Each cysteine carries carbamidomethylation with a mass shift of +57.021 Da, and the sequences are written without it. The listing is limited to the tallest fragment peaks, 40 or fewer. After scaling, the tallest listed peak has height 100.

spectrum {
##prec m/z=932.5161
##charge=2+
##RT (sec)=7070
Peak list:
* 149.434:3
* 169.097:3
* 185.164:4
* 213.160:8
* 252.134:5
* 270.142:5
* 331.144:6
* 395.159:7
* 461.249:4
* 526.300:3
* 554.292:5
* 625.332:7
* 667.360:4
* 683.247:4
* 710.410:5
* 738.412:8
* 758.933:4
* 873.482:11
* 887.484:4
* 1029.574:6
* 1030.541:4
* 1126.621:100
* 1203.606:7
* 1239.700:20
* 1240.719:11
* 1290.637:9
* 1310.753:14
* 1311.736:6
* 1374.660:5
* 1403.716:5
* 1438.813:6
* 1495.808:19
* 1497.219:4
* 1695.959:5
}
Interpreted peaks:
461.249 → y4
873.482 → y8
1029.574 → y10 +GV
1126.621 → y11 +P
1239.700 → y12 +L
1310.753 → y13 +A
1438.813 → y14 +Q
1495.808 → y15 +G
1695.959 → y17 +TV
169.097 → b2 +AP
270.142 → b3 +T
554.292 → b6 +VGQ
625.332 → b7 +A
738.412 → b8 +L
252.134 → b3-H2O
526.300 → a6
Candidate: APTVGQALPGVGELLGTQR
Posterior probability: 0.99
PTMs: none | Calculated mass: 1863.0214 Da | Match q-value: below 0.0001 | Protein match: Spectrin beta chain, non-erythrocytic 5 (SPTBN5, Q9NRC6) | Residues: 2812-2830 | Taxon: Homo sapiens | Precursor neutral mass: 1863.018 Da | Order not fixed by the main ion series: A1-P2, G10-V11, G12-L15, G16-R19

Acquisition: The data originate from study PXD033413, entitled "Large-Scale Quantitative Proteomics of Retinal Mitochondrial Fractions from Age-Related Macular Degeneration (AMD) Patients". The specimen is from Homo sapiens. Sample details: material: retinal pigment epithelium, organelle-enriched fraction; clinical group: early AMD (Minnesota Grading System stage 2). The digest was prepared with trypsin. Instrument of acquisition: Orbitrap Fusion Lumos.